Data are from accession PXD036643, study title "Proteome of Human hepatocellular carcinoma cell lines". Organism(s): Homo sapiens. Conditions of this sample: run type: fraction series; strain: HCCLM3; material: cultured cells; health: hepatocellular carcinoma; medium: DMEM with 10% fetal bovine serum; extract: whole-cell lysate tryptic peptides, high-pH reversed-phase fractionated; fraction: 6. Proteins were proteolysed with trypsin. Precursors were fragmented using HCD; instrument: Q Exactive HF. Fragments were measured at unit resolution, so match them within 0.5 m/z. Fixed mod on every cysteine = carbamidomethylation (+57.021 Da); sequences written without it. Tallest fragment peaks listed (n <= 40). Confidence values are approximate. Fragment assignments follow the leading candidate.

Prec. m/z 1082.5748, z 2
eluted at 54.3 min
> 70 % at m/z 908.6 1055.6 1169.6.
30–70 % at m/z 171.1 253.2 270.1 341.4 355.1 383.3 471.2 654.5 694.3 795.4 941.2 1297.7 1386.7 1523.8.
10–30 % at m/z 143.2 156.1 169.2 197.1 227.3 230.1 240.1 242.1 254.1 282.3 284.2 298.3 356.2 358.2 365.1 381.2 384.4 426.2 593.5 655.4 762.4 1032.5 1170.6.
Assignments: 156.1: y1 +H, 253.2: y2 +P, 593.5: y5 +AIR, 694.3: y6 +T, 795.4: y7 +T, 908.6: y8 +L, 1055.6: y9 +F, 1169.6: y10 +N, 1297.7: y11 +K, 1523.8: y13 +PE, 762.4: y13 2+, 941.2: y17 2+, 171.1: b2 +AV, 284.2: b3 +L, 341.4: b4 +G, 143.2: a2, 1170.6: y10 13C
First choice: AVLGANDPEKNFLTTAIRPH (99%)
Molecular formula: C96H154N28O29 | Calculated mass: 2163.1437 Da | Intensity explained: 53% | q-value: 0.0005 | Source protein: Sterol-4-alpha-carboxylate 3-dehydrogenase, decarboxylating (NSDHL, Q15738) | Protein's organism: Homo sapiens | Neutral mass: 2163.135 Da | Termini: one end was not made by the enzyme | Order not fixed by the main ion series: A1-V2, A5-D7, P8-E9, A16-R18